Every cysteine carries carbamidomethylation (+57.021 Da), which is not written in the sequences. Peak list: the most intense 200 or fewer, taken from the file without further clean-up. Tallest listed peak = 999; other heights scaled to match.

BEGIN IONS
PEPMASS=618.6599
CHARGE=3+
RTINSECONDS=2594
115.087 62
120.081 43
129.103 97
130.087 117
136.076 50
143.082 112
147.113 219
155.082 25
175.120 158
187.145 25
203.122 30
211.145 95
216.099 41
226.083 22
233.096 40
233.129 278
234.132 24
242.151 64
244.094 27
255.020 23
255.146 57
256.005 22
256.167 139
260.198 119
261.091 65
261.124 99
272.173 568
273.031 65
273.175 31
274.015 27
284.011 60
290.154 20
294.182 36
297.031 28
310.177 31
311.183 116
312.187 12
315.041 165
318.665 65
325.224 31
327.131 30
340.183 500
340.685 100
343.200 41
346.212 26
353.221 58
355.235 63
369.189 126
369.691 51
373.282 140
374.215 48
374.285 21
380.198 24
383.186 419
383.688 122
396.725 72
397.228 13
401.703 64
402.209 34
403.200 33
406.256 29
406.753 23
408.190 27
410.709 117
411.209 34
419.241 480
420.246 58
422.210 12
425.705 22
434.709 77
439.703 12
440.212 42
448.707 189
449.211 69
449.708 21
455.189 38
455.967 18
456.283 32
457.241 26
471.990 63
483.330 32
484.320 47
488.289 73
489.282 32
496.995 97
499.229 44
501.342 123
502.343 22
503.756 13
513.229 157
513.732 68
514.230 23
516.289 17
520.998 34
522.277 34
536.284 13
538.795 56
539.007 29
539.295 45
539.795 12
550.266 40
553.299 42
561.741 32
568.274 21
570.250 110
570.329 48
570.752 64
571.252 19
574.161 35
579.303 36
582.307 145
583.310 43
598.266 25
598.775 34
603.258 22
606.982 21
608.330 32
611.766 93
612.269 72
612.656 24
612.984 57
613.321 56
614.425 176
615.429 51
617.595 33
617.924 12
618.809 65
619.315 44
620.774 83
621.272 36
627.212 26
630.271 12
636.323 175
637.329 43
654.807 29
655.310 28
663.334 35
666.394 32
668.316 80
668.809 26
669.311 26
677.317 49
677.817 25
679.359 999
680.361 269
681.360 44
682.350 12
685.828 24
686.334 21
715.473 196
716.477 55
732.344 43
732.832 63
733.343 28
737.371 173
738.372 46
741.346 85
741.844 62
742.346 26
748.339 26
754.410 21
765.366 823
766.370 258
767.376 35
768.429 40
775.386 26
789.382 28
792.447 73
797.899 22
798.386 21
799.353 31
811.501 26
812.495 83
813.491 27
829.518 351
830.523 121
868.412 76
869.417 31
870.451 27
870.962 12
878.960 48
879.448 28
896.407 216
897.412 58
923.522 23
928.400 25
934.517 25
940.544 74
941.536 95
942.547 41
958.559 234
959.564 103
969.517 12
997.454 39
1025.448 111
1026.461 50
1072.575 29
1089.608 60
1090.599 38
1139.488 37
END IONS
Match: PGRPGGGGEMENTLQLIK, 0.99
Modifications: none
Precursor mass error: +6.1 ppm
Explained intensity: 51%
Bond coverage: 15 of 17
Taxon: Homo sapiens
Measured neutral mass: 1852.958 Da
Fragment assignments:
129.103 → y1-H2O
130.087 → y1-NH3
147.113 → y1
155.082 → b2
187.145 → y3++
216.099 → int(NT)
226.083 → int(EN-H2O)
233.096 → int(EM-CO)
242.151 → int(LQ)
244.094 → int(EN)
260.198 → y2
261.091 → int(EM)
290.154 → b7++
311.183 → b3
312.187 → b3 13C
318.665 → b8++
343.200 → int(TLQ)
355.235 → int(LQL)
373.282 → y3
374.285 → y3 13C
383.186 → b9++
383.688 → b9++ 13C
406.256 → y7-H2O++
439.703 → b10-H2O++
448.707 → b10++
449.211 → b10++ 13C
449.708 → b10++ 13C2
455.189 → int(PGGGGE)
456.283 → int(TLQL)
457.241 → int(NTLQ)
483.330 → y4-H2O
484.320 → y4-NH3
501.342 → y4
502.343 → y4 13C
513.229 → b11++
513.732 → b11++ 13C
514.230 → b11++ 13C2
522.277 → b6
561.741 → b12-NH3++
570.250 → b12++
570.752 → b12++ 13C
571.252 → b12++ 13C2
579.303 → b7
608.330 → a8
611.766 → b13-H2O++
612.269 → b13-H2O++ 13C
612.656 → p-H2O+++
612.984 → p-NH3+++
613.321 → p-NH3+++ 13C
614.425 → y5
615.429 → y5 13C
620.774 → b13++
621.272 → b13++ 13C
636.323 → b8
637.329 → b8 13C
668.316 → b14-H2O++
668.809 → b14-NH3++
669.311 → b14-NH3++ 13C
677.317 → b14++
677.817 → b14++ 13C
715.473 → y6
716.477 → y6 13C
732.344 → b15-H2O++
732.832 → b15-NH3++
737.371 → a9
738.372 → a9 13C
741.346 → b15++
741.844 → b15++ 13C
742.346 → b15++ 13C2
748.339 → b9-NH3
765.366 → b9
766.370 → b9 13C
767.376 → b9 13C2
789.382 → b16-NH3++
811.501 → y7-H2O
812.495 → y7-NH3
829.518 → y7
830.523 → y7 13C
868.412 → a10
869.417 → a10 13C
870.451 → y17-NH3++
878.960 → y17++
896.407 → b10
897.412 → b10 13C
940.544 → y8-H2O
941.536 → y8-NH3
942.547 → y8-NH3 13C
958.559 → y8
959.564 → y8 13C
997.454 → a11
1025.448 → b11
1072.575 → y9-NH3
1089.608 → y9
1139.488 → b12

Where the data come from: The sample was prepared from Homo sapiens. Fragmentation was done with HCD.